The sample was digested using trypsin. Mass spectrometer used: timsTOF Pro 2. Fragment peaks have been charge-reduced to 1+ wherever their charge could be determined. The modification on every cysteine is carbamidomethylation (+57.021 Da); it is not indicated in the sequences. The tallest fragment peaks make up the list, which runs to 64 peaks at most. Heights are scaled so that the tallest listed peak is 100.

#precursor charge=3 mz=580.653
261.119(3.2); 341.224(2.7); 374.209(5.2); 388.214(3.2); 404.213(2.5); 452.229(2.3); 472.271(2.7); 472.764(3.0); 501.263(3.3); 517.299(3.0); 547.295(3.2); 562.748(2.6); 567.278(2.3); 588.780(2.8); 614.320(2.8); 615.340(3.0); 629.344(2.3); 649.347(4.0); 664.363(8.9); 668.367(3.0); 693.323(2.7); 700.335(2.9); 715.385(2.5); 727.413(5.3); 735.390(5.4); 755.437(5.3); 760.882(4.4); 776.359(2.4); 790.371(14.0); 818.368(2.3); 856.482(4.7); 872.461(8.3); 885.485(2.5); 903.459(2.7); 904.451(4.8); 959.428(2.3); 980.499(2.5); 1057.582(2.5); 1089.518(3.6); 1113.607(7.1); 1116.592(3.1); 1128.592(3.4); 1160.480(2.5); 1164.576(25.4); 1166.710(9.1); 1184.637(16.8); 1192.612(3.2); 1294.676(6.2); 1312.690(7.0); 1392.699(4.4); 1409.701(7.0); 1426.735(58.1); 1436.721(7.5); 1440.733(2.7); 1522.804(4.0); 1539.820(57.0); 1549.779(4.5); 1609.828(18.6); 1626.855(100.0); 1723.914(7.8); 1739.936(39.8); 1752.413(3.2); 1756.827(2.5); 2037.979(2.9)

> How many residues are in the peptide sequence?
Number of residues: 15.

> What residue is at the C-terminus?
K, that is, lysine.

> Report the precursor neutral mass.
1738.937 Da = 3 × (m/z − 1.00728).

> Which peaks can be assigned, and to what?
404.213 y3+ +QEK, 517.299 y4+ +I, 664.363 y5+ +F, 872.461 y7+ +HA, 1113.607 y9+ +LQ, 1184.637 y10+ +A, 1312.690 y11+ +Q, 1426.735 y12+ +N, 1539.820 y13+ +I, 1626.855 y14+ +S, 1294.676 y11-H2O+, 1409.701 y12-NH3+, 1522.804 y13-NH3+, 1609.828 y14-NH3+, 1739.936 prec+

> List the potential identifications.
ISINQALQHAFIQEK 99%